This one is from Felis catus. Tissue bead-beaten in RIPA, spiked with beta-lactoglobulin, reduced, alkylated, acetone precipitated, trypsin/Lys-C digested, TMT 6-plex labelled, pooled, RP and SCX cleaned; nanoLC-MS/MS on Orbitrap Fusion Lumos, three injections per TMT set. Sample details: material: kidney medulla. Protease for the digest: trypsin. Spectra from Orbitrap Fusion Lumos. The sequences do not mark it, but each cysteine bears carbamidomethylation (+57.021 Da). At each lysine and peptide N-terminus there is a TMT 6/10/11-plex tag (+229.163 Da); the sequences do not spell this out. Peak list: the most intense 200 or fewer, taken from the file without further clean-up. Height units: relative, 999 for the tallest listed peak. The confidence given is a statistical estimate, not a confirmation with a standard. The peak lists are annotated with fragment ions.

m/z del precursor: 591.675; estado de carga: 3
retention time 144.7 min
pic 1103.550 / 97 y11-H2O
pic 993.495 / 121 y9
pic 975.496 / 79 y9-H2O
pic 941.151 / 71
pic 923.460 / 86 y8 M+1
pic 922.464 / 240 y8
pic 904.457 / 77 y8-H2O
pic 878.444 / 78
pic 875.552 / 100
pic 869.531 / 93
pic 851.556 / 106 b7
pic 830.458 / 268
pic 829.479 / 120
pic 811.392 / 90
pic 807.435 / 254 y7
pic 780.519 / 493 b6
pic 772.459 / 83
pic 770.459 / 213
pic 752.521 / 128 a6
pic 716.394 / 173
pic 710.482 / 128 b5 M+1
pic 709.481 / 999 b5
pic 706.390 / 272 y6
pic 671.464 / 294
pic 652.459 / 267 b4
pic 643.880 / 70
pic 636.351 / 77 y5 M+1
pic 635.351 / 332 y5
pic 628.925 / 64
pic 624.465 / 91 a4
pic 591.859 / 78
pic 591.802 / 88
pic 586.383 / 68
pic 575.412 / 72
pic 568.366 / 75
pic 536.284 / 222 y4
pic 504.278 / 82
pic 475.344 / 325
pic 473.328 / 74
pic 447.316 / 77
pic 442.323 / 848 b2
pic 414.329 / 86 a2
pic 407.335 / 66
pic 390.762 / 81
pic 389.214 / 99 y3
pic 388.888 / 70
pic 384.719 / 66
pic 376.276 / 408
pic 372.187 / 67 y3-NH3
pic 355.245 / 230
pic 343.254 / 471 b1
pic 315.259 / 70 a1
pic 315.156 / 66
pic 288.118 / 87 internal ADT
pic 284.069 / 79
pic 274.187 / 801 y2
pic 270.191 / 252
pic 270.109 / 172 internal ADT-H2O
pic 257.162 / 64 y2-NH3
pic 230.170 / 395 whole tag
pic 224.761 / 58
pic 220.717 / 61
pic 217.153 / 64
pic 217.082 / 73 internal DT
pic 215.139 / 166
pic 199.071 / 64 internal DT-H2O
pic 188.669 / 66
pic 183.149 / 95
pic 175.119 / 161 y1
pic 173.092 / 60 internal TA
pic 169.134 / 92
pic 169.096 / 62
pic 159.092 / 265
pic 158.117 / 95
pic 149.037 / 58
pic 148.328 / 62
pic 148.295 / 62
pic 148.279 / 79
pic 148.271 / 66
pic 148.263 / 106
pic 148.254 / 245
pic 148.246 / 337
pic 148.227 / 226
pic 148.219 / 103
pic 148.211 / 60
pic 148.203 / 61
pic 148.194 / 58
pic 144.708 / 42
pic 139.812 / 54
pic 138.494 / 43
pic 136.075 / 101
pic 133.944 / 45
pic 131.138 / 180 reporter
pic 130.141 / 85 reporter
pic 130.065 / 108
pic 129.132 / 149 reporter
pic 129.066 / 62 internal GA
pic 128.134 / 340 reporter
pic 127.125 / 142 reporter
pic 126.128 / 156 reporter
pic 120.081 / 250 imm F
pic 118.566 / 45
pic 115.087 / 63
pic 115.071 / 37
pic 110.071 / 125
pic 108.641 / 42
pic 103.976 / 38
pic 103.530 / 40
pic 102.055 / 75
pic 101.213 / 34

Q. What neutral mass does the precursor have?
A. It comes to 1772.003 Da, via (m/z − 1.00728) × 3.

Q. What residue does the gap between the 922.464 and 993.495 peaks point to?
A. Gap of 71.031 observed, consistent with residue mass 71.037 for alanine (A).

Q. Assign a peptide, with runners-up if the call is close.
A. LVPLGAADTAVFDVR [99%]

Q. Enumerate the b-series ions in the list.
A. b1, b2, b4, b5, b6 and b7.

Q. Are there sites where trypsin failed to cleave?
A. No.